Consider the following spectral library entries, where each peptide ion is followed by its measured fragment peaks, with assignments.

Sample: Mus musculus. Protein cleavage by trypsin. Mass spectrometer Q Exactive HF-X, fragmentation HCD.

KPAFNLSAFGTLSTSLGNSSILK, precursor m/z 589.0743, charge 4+
> 171.077 7
> 171.113 12 <internal LG>
> 173.128 13 <internal LS-CO>
> 175.119 9
> 191.118 7
> 199.180 7
> 201.123 30 <internal LS>
> 229.117 9
> 249.160 12
> 254.150 9
> 260.197 15 <y2>
> 286.139 15
> 306.143 8 <internal SAF>
> 370.708 8 <b7-H2O++>
> 374.030 33
> 444.263 8 <b4>
> 446.051 14
> 460.316 8 <y4>
> 541.277 15 <b5-NH3>
> 547.352 10
> 558.303 35 <b5>
> 601.336 7
> 647.352 7
> 661.388 19 <y6>
> 671.387 25 <b6>
> 718.409 100 <y7>
> 740.409 12 <b7-H2O>
> 744.396 13
> 758.419 13 <b7>
> 778.459 11
> 829.458 31 <b8>
> 831.494 23 <y8>
> 832.507 8
> 918.525 21 <y9>
> 946.504 7 <y19-H2O++>
> 1019.569 13 <y10>
> 1021.536 6
> 1106.604 19 <y11>
> 1116.579 7 <b11-H2O>
> 1134.594 10 <b11>
Estimated confidence: high, 99%

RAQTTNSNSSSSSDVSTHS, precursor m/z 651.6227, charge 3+
> 147.078 12 <internal SS-CO>
> 149.045 13
> 167.056 13
> 175.073 9 <internal SS>
> 175.120 18
> 202.083 15 <internal NS>
> 215.341 39
> 225.043 21
> 239.096 27
> 243.110 27 <y2>
> 299.065 16
> 341.019 22
> 355.071 33
> 356.205 15 <b3>
> 359.029 100
> 408.988 12
> 429.087 37
> 431.190 27 <y4>
> 457.253 12 <b4>
> 480.728 18 <b9++>
> 512.252 8 <y5-H2O>
> 530.255 11 <y5>
> 558.301 19 <b5>
> 645.286 11 <y6>
> 672.342 31 <b6>
> 732.313 20 <y7>
> 741.368 13 <b7-H2O>
> 759.375 29 <b7>
> 801.332 11 <y8-H2O>
> 819.344 32 <y8>
> 870.369 9
> 873.414 29 <b8>
> 906.380 24 <y9>
> 993.415 19 <y10>
> 1081.462 10
> 1414.203 8
Estimated confidence: high, 99%

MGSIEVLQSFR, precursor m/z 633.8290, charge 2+
> 104.053 48 <Imm-M>
> 110.072 54
> 120.081 80 <Imm-F>
> 129.102 81
> 136.076 55
> 185.165 72 <internal VL-CO>
> 201.123 27 <internal SI>
> 213.160 33 <internal VL>
> 215.139 27 <internal IE-CO>
> 243.134 23 <internal IE>
> 258.090 40 <b3-H2O>
> 276.101 55 <b3>
> 322.186 9 <y2>
> 342.203 9 <internal IEV>
> 343.178 20
> 346.177 9
> 361.190 20
> 371.175 11 <b4-H2O>
> 409.219 25 <y3>
> 496.235 9
> 519.262 6 <y4-H2O>
> 520.254 6 <y4-NH3>
> 537.278 37 <y4>
> 583.305 6
> 650.362 66 <y5>
> 671.365 31
> 720.900 18
> 749.431 62 <y6>
> 778.414 27
> 842.934 42
> 878.472 100 <y7>
> 899.978 9
> 900.466 6
> 902.472 9
> 903.453 7
> 931.424 10
> 991.558 18 <y8>
> 1001.519 7
> 1078.587 15 <y9>
> 1135.606 27 <y10>
Estimated confidence: high, 99%

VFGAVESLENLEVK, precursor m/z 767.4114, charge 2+
> 110.072 48
> 120.081 100 <Imm-F>
> 129.102 62 <y1-H2O>
> 136.076 60
> 147.113 22 <y1>
> 175.119 22
> 201.124 17 <internal SL>
> 219.149 72 <a2>
> 228.135 21 <internal NL>
> 245.076 18
> 247.145 29 <b2>
> 276.134 26 <internal FGA>
> 300.327 9
> 304.165 55 <b3>
> 347.207 26 <a4>
> 357.172 10
> 375.201 34 <b4>
> 446.275 6
> 488.216 12
> 488.309 7 <y4>
> 538.260 7
> 558.287 7
> 586.329 9
> 602.359 9 <y5>
> 669.324 7
> 686.337 6
> 714.389 9
> 731.399 12 <y6>
> 736.060 22
> 781.367 8
> 837.906 26
> 844.475 10 <y7>
> 894.440 7
> 914.457 6 <b9-H2O>
> 931.508 30 <y8>
> 1042.529 8 <y9-H2O>
> 1060.552 45 <y9>
> 1159.621 24
> 1187.608 8
> 1287.679 32 <y12>
Estimated confidence: high, 99%

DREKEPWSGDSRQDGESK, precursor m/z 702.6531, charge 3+
> 145.076 22
> 147.113 34 <y1>
> 154.097 19
> 155.082 28
> 172.108 26
> 175.119 29
> 200.103 14
> 215.920 16
> 216.134 14 <y2-H2O>
> 218.150 7
> 234.145 100 <y2>
> 376.219 4
> 420.208 32 <y4>
> 453.717 66 <y8++>
> 457.230 25
> 471.231 10 <b7++>
> 505.242 8
> 529.270 10 <b4>
> 539.758 6
> 540.262 7
> 547.766 6
> 592.269 9
> 658.314 27 <b5>
> 664.311 33 <y17+++>
> 696.651 42 <parent-H2O+++>
> 803.369 21
> 843.876 38 <b14++>
> 867.358 14
> 896.449 12
> 902.432 22
> 907.437 24
> 936.910 77 <b16++>
> 1030.463 6
> 1078.477 14 <y10>
> 1085.496 4 <b9>
> 1147.501 6 <y11-H2O>
> 1148.485 5 <y11-NH3>
> 1165.505 19 <y11>
> 1188.568 5
> 1200.522 35 <b10>
Estimated confidence: high, 99%